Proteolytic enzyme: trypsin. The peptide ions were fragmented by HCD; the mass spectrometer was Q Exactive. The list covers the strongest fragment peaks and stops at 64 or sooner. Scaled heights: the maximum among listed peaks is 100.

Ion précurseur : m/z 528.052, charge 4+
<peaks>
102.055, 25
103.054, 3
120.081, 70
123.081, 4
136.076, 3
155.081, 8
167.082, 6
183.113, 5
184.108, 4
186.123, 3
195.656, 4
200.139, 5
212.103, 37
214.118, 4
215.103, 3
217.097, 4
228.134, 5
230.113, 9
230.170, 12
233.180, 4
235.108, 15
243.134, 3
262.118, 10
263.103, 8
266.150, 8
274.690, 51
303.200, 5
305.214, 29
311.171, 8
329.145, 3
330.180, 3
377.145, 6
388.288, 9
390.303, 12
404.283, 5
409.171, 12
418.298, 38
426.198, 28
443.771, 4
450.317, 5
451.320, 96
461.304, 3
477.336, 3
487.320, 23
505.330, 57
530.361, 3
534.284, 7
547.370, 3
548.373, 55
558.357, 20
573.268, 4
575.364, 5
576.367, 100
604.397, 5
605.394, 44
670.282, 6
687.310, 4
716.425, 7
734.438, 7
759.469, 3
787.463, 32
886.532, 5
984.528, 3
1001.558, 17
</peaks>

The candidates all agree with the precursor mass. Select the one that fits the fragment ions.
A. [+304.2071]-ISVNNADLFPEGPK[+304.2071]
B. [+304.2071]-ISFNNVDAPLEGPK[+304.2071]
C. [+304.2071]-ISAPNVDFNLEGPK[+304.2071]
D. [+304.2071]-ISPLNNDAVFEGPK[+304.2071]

C, i.e. [+304.2071]-ISAPNVDFNLEGPK[+304.2071].

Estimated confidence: secure, 99%
Peak assignments: y1 at 451.320 | y2 at 548.373 | y2++ at 274.690 | y3 at 605.394 | y3++ at 303.200 | y4 at 734.438 | b1 at 418.298 | b2 at 505.330 | b3 at 576.367 | b5 at 787.463 | b6 at 886.532 | b7 at 1001.558 | y2-H2O at 530.361 | y4-H2O at 716.425 | b2-H2O at 487.320 | b3-H2O at 558.357 | b7-NH3 at 984.528 | a1 at 390.303 | a2 at 477.336 | a5 at 759.469 | internal GP at 155.081 | internal PN-CO at 184.108 | internal NV-CO at 186.123 | internal NL-CO at 200.139 | internal PN at 212.103 | internal NV at 214.118 | internal VD at 215.103 | internal NL at 228.134 | internal DF-CO at 235.108 | internal LE at 243.134 | internal FN at 262.118 | internal DF at 263.103 | internal PNV at 311.171 | internal NVD at 329.145 | internal DFN at 377.145 | internal PNVD at 426.198 | internal PNVDF at 573.268 | internal PNVDFN at 687.310 | E immonium at 102.055 | F immonium at 120.081 | cleaved tag at 305.214